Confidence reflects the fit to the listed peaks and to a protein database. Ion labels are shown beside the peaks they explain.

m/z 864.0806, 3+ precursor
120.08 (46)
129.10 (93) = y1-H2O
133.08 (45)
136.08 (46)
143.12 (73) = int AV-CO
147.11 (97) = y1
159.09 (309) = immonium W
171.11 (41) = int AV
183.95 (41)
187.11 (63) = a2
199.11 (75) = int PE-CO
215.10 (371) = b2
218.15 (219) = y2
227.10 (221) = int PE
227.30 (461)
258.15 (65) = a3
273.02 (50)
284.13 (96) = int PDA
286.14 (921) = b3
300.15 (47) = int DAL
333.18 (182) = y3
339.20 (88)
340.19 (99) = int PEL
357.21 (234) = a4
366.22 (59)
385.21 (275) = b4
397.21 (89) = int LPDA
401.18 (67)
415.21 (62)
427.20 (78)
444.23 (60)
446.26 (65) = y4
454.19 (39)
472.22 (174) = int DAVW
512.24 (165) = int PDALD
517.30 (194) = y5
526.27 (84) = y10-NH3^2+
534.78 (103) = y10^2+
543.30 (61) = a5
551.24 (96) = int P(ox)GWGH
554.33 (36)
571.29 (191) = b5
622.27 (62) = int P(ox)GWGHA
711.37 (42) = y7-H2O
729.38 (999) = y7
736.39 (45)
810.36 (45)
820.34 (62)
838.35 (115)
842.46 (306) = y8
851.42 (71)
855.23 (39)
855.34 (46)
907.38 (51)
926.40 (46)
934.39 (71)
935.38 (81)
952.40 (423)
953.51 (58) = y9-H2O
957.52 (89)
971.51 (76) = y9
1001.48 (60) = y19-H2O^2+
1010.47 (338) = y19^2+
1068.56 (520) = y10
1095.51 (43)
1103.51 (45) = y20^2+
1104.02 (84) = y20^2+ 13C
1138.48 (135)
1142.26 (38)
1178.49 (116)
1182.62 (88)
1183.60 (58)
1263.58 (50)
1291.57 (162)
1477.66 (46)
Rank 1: VDAVWP(ox)GWGHASENPELPDALDAK
Confidence: 0.35
Runners-up: VDAVWPGW(ox)GHASENPELPDALDAK (confidence 0.15); VDAVWPGWGH(ox)ASENPELPDALDAK (confidence 0.15); none of these (confidence 0.35)

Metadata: The sample was taken from Arabidopsis thaliana. Conditions of this sample: strain: Col-0; material: seedlings, 7-day-old; extract: streptavidin pull-down of biotinylated proteins, on-bead trypsin digest. Protease used: trypsin. The spectra come from Orbitrap Exploris 480, and fragmentation was by HCD.